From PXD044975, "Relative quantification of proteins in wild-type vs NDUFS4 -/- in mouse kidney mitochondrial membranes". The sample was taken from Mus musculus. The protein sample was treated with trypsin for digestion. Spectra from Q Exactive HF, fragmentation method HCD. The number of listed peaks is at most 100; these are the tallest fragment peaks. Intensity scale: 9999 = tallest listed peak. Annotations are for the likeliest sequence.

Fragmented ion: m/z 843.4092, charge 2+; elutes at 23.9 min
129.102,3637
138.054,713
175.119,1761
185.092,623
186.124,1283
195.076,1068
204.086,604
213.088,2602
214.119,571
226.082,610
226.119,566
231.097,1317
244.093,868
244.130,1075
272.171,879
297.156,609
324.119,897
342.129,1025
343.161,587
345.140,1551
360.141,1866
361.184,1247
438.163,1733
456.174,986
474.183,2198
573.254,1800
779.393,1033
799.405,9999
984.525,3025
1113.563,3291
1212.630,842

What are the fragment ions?
175.119 [y1], 361.184 [y3], 799.405 [y7], 984.525 [y9], 1113.563 [y10], 1212.630 [y11], 231.097 [b2], 360.141 [b3], 474.183 [b4], 573.254 [b5], 213.088 [b2-H2O], 342.129 [b3-H2O], 456.174 [b4-H2O], 186.124 [int GK], 214.119 [int NV], 226.082 [int EN-H2O], 244.093 [int EN], 343.161 [int ENV], 345.140 [int TEN]

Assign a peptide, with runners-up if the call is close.
  [+42.0106]-STENVEGKPNNLGER	high, 99%